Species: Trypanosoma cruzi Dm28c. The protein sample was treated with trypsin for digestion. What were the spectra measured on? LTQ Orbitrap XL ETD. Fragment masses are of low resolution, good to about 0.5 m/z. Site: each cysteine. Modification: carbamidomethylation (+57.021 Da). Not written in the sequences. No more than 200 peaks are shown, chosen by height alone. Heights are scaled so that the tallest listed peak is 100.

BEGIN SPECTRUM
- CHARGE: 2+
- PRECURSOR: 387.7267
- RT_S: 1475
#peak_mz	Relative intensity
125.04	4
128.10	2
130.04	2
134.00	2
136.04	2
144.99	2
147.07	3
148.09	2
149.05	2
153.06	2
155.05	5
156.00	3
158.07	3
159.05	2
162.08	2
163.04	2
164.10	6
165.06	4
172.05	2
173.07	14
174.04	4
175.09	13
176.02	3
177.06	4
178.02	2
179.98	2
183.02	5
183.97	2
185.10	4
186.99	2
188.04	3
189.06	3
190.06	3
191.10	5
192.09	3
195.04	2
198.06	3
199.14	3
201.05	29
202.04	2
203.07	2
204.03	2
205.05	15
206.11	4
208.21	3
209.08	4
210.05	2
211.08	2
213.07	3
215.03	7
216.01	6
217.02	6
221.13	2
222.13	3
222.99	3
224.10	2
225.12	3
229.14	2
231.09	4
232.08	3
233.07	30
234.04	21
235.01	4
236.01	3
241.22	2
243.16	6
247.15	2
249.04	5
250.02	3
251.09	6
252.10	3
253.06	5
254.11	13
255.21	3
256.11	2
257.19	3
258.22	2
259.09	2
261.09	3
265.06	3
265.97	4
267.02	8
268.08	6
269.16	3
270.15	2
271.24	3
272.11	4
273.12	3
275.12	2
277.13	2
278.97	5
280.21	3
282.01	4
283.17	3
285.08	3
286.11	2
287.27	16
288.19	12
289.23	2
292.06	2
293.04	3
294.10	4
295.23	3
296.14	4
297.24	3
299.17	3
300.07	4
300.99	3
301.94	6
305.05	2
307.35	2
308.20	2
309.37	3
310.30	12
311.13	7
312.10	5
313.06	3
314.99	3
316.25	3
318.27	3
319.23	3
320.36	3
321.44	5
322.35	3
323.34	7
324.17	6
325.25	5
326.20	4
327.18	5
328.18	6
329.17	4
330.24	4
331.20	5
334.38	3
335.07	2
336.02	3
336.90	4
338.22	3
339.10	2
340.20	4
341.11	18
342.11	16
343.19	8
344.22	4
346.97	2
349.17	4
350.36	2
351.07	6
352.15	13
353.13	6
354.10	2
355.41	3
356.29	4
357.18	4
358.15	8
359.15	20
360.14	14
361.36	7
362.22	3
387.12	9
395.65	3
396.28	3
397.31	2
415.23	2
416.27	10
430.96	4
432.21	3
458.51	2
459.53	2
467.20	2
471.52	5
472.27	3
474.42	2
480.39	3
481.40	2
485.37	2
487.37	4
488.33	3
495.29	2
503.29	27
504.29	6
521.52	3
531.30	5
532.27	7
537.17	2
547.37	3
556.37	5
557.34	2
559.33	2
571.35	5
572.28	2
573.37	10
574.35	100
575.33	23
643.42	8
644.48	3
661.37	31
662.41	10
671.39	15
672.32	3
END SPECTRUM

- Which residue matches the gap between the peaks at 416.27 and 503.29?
  That is a gap of 87.02, so it matches serine (S) (residue mass 87.03).

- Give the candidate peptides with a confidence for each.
  * LSASQLR: 95%

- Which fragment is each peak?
  173.07 = a2, 175.09 = y1, 201.05 = b2, 254.11 = b3-H2O, 272.11 = b3, 288.19 = y2, 341.11 = b4-H2O, 359.15 = b4, 416.27 = y3, 503.29 = y4, 504.29 = y4 M+1, 574.35 = y5, 575.33 = y5 M+1, 661.37 = y6, 662.41 = y6 M+1

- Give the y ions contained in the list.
  y1, y2, y3, y4, y5 and y6.

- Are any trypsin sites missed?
  No, none.

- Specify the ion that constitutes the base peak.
  Ion: y5. m/z: 574.35. Corresponds to the last 5 residues (ASQLR), charge 1+.